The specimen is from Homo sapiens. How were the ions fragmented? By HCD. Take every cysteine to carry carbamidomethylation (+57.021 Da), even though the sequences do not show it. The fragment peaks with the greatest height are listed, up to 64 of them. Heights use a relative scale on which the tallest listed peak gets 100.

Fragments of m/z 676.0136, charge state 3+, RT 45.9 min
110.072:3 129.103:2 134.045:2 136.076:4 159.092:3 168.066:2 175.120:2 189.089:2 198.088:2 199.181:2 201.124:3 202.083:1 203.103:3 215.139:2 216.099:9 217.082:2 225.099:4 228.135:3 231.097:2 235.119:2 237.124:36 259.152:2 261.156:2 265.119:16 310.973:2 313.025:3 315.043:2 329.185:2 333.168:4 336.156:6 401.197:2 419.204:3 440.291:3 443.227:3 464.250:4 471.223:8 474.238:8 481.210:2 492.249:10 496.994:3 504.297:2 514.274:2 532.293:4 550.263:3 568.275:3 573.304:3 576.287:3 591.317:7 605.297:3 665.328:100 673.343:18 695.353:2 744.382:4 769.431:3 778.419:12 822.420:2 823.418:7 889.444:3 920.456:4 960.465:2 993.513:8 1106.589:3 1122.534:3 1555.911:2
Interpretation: TYAGVVNSQLSQLPPHSID - firm, 99%
Modified residues: none
Molecular formula: C89H140N24O30
Monoisotopic mass: 2025.0167 Da
Intensity explained: 75%
Cleavages seen: 11 of 18
Protein: Beta-catenin-interacting protein 1 (CTNNBIP1, Q9NSA3)
Measured neutral mass: 2025.019 Da
Marked peaks: 134.045 y1, 471.223 y4, 568.275 y5, 665.328 y6, 333.168 y6^2, 778.419 y7, 993.513 y9, 1106.589 y10, 265.119 b2, 336.156 b3, 492.249 b5, 591.317 b6, 920.456 b9, 550.263 y5-H2O, 889.444 y8-NH3, 474.238 b5-H2O, 573.304 b6-H2O, 237.124 a2, 464.250 a5, 198.088 internal-SQ-H2O, 201.124 internal-LS, 202.083 internal-NS, 216.099 internal-SQ, 225.099 internal-HS, 228.135 internal-AGV, 235.119 internal-PH, 329.185 internal-SQL, 419.204 internal-PPHS, 443.227 internal-NSQL, 532.293 internal-PPHSI, 110.072 imm(H), 136.076 imm(Y)